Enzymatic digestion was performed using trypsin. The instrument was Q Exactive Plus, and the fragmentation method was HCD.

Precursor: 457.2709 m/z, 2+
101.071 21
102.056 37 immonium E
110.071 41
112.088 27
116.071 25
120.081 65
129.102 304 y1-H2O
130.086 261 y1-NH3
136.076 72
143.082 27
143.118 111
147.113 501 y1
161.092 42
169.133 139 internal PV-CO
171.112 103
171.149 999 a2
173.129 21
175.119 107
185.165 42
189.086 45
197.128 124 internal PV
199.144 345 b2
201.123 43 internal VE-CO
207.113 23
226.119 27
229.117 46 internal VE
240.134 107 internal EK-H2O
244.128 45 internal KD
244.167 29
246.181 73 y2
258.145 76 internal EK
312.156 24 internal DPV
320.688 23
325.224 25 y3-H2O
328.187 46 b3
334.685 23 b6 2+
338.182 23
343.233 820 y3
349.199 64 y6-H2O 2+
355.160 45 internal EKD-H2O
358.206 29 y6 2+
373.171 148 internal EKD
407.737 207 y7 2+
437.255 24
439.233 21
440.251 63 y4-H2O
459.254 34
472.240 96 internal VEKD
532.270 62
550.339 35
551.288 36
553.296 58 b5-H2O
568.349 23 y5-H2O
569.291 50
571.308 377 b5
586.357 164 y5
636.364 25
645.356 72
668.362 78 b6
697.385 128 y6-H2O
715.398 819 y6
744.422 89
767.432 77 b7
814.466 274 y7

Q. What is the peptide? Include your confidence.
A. VVEKDPVK
Conf.: confident, 99%